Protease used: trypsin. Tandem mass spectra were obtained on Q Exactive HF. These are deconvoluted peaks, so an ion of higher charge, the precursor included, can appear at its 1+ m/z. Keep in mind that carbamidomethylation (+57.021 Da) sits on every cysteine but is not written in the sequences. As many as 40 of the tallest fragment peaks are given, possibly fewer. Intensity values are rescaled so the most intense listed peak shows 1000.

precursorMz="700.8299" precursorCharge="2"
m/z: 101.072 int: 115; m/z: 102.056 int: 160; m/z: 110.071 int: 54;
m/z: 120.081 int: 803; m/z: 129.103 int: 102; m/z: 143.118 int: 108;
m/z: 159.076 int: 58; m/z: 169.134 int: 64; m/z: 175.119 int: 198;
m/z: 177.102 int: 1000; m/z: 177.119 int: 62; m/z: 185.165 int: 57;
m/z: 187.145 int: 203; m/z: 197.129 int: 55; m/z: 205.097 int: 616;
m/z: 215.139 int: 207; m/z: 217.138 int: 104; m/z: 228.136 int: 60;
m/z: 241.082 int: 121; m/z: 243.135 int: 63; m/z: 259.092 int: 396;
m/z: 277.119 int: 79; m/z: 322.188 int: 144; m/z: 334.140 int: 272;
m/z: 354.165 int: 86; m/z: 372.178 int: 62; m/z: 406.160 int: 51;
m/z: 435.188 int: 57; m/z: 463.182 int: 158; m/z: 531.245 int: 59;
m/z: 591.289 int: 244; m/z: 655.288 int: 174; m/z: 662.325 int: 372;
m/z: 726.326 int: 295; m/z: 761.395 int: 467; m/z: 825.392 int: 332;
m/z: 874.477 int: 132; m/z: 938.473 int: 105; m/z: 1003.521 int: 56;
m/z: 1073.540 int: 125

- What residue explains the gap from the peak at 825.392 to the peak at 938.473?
  Taking the difference yields 113.081, in agreement with leucine or isoleucine (L/I), residue mass 113.084.

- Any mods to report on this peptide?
  Yes, namely oxidation on M9.

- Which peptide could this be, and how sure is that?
  GFEEIVAGM[+15.9949]EFR, almost certain, 99%

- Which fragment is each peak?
  y1 +R (175.119); y2 +F (322.188); y5 +GM[+15.9949]E (655.288); y6 +A (726.326); y7 +V (825.392); y8 +I (938.473); b2 +GF (205.097); b3 +E (334.140); b4 +E (463.182); y5-CH4SO (591.289); y6-CH4SO (662.325); y7-CH4SO (761.395); y8-CH4SO (874.477); y9-CH4SO (1003.521); a2 (177.102); a4 (435.188); internal EI-CO (215.139); internal VAG (228.136); internal EE-H2O (241.082); internal EI (243.135); internal EE (259.092); internal FE (277.119); internal EEI-H2O (354.165); internal EEI (372.178); internal FEE (406.160); Imm-E (102.056); Imm-F (120.081)

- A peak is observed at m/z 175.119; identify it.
  That's y1 at m/z 175.119, in other words the last residue (R), charge 1+.

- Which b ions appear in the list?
  b2, b3 and b4.

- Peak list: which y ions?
  y1, y2, y5, y6, y7 and y8.

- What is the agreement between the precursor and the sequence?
  The theoretical m/z is 700.8294, which gives an error of +0.7 ppm.